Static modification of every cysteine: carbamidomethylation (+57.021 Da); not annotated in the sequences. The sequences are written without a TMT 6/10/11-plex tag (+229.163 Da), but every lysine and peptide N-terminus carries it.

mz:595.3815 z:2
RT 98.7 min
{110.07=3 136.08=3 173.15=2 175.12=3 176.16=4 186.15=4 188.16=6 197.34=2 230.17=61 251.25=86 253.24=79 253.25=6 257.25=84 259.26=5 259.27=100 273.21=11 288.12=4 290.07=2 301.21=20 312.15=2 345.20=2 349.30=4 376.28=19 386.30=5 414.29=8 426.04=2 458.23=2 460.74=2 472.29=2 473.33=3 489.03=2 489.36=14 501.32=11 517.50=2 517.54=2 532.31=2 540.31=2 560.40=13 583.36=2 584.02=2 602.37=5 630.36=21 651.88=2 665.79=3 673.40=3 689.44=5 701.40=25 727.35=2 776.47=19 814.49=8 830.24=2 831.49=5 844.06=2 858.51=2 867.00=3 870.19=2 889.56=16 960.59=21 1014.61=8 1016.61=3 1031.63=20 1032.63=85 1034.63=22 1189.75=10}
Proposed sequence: ALSEALK
Probability correct: 0.50
Lower-ranked matches: ALSEAIK [0.50]
Measured neutral mass: 1188.748 Da
Fragment matches (first sequence): 376.28: y1, 489.36: y2, 560.40: y3, 689.44: y4, 776.47: y5, 889.56: y6, 301.21: b1, 414.29: b2, 501.32: b3, 630.36: b4, 701.40: b5, 814.49: b6, 273.21: a1, 386.30: a2, 473.33: a3, 602.37: a4, 673.40: a5, 1189.75: parent, 288.12: internal SEA, 230.17: intact tag

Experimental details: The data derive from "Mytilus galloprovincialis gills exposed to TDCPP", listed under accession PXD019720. Source organism: Mytilus galloprovincialis. Conditions of this sample: run type: fraction series; material: gills; mixed conditions: control, solvent control (acetone) and TDCPP 10 µg/L at 7 and 28 days; extract: high pH reversed-phase peptide fraction; fraction: fraction 5. Proteins were proteolysed with trypsin. Acquired on LTQ Orbitrap Elite.